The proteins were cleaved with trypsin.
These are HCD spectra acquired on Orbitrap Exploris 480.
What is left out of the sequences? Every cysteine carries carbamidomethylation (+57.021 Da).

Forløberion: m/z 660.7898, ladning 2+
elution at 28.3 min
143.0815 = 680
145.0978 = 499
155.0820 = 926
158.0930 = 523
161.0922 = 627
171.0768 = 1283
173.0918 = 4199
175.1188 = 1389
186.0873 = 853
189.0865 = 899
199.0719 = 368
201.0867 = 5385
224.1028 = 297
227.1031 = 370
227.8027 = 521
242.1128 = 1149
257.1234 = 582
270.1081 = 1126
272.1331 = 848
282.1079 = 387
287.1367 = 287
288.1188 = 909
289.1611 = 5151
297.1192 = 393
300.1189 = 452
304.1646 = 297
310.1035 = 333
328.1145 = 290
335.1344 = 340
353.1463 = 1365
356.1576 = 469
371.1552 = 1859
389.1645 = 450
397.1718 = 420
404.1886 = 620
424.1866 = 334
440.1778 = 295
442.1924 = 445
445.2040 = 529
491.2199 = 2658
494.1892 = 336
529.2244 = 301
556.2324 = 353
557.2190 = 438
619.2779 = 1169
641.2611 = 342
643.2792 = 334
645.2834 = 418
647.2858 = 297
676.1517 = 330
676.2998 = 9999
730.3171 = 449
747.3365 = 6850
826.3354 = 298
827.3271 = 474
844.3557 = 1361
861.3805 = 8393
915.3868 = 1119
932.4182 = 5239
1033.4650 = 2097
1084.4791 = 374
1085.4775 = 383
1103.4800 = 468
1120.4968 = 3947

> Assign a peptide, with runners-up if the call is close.
AESTANAGQSDNR - 0.99

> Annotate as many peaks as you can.
y1: 175.1188
y2: 289.1611
y3: 404.1886
y4: 491.2199
y5: 619.2779
y6: 676.2998
y7: 747.3365
y8: 861.3805
y9: 932.4182
y10: 1033.4650
y11: 1120.4968
b2: 201.0867
b3: 288.1188
b4: 389.1645
b7: 645.2834
y1-NH3: 158.0930
y2-NH3: 272.1331
y7-NH3: 730.3171
y8-NH3: 844.3557
y9-NH3: 915.3868
y11-NH3: 1103.4800
b3-H2O: 270.1081
b4-H2O: 371.1552
b5-H2O: 442.1924
b6-H2O: 556.2324
b6-NH3: 557.2190
a2: 173.0918
internal-ST-CO: 161.0922
internal-ST-H2O: 171.0768
internal-AN: 186.0873
internal-ST: 189.0865
internal-ANA: 257.1234
internal-TAN: 287.1367

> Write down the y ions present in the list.
y1, y2, y3, y4, y5, y6, y7, y8, y9, y10 and y11.

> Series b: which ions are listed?
b2, b3, b4 and b7.